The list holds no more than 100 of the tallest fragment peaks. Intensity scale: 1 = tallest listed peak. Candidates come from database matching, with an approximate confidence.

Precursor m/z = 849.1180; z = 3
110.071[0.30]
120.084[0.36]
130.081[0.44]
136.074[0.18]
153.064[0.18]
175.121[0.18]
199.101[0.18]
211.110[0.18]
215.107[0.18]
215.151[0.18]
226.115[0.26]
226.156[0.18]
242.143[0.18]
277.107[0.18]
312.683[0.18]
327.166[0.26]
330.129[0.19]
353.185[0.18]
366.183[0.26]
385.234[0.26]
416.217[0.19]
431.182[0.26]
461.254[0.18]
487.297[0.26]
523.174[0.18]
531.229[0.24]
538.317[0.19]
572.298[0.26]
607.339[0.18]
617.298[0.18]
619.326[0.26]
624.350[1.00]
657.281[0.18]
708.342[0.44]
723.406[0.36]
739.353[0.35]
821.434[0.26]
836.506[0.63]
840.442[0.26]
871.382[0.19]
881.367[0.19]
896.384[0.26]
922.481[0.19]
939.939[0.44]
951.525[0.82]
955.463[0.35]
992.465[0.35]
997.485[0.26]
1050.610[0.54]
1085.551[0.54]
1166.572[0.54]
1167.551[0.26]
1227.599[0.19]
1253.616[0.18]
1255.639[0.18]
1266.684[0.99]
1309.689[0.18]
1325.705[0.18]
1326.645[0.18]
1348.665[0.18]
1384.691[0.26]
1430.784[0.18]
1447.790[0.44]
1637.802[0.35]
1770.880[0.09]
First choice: LQVEHTVTEEITDVDLVHAQLR (confidence 90%)
Elemental formula: C110H181N31O38
Precursor error: +5.4 ppm
Cleavages seen: 8 of 21
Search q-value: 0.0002
Ions assigned:
ion	m/z
y1	175.121
y4	487.297
y5	624.350
y5++	312.683
y7	836.506
y8	951.525
y9	1050.610
y11	1266.684
b10	1166.572
y5-NH3	607.339
b13-H2O++	739.353
int(DVD)	330.129
int(TDVD)	431.182
immonium H	110.071

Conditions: Sample origin: Cyprinus carpio. Recorded for this sample: material: skin mucus; treatment: Ichthyophthirius multifiliis exposure by cohabitation; time: 9 days post-exposure; group: exposed 9 days. Digestion: trypsin. Instrument for these spectra: TripleTOF 5600.